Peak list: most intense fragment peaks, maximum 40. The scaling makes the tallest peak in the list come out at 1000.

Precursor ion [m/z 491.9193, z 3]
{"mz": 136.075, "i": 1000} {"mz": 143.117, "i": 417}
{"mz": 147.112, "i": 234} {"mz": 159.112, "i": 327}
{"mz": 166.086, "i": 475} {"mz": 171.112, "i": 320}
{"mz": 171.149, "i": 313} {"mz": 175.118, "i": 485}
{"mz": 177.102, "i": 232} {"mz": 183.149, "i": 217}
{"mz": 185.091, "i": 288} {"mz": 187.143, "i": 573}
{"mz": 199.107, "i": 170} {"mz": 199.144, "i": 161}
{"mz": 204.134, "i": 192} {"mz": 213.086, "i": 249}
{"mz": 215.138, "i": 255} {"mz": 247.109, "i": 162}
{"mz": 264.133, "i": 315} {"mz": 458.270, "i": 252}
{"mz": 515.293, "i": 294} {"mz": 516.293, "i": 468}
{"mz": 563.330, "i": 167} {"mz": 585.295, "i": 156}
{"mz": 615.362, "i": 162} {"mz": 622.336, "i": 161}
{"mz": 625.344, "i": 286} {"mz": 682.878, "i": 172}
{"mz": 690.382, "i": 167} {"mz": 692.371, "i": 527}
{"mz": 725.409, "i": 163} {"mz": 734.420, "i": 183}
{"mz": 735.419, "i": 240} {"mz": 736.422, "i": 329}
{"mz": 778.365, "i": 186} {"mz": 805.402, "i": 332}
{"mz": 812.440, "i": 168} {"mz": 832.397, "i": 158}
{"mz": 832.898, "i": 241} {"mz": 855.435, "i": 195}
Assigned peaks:
- y1, 147.112
- a2, 185.091
- y2, 204.134
- b2, 213.086
- y7, 690.382
- y8, 805.402
Proposed peptide: DPLETIDSGDKVGK [90%]
PTMs: none | Molecular formula: C62H104N16O25 | Calculated monoisotopic mass: 1472.7359 Da | Precursor mass error: +0.1 ppm | Bonds covered: 5 of 13 | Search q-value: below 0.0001 | Source protein: Mg-protoporphyrin IX chelatase (chlI, A0A6B9XTZ5) | Protein positions: 330-343 | Precursor neutral mass: 1472.736 Da | Residues the ladder does not order: D1-P2, L3-I6, S8-V12

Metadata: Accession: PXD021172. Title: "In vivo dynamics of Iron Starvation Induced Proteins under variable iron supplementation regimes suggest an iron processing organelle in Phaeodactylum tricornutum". Sample species: Phaeodactylum tricornutum. The sample: material: cells. Enzyme: trypsin. These spectra were measured on Q Exactive Plus.